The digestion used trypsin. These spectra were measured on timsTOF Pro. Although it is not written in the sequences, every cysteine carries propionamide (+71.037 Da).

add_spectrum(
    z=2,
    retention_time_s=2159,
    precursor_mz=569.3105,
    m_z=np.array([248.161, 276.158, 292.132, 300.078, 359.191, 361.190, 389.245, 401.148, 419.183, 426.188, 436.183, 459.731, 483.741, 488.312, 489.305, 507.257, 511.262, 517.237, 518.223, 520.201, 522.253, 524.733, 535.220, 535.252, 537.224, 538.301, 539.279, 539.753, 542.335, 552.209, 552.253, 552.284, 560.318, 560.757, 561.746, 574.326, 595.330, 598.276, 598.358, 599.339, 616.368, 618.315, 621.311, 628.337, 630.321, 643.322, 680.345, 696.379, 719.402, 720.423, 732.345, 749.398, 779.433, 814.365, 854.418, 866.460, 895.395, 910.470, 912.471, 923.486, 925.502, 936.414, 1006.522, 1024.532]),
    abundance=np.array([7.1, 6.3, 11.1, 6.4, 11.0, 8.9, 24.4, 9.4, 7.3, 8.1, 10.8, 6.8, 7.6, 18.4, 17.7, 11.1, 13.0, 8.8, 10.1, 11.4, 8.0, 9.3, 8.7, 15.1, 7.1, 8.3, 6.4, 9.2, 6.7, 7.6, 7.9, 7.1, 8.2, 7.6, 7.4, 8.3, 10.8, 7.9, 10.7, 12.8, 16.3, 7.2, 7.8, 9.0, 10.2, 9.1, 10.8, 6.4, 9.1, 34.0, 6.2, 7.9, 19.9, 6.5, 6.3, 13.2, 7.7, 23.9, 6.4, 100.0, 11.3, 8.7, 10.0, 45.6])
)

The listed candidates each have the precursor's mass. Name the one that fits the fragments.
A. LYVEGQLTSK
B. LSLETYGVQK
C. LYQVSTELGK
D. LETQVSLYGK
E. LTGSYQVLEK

It's E: LTGSYQVLEK. A count of matched b and y ions gives 1 for A, 1 for B, 1 for C, 1 for D and 10 for E.

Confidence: 0.99
Peak labels: y(2) 276.158; b(4) 359.191; y(3) 389.245; GSYQ internal 436.183; y(4) 488.312; b(5) 522.253; y(5)-H2O 598.358; y(5)-NH3 599.339; y(5) 616.368; b(7)-NH3 732.345; y(6) 779.433; y(7) 866.460; y(8) 923.486; y(9)-H2O 1006.522; y(9) 1024.532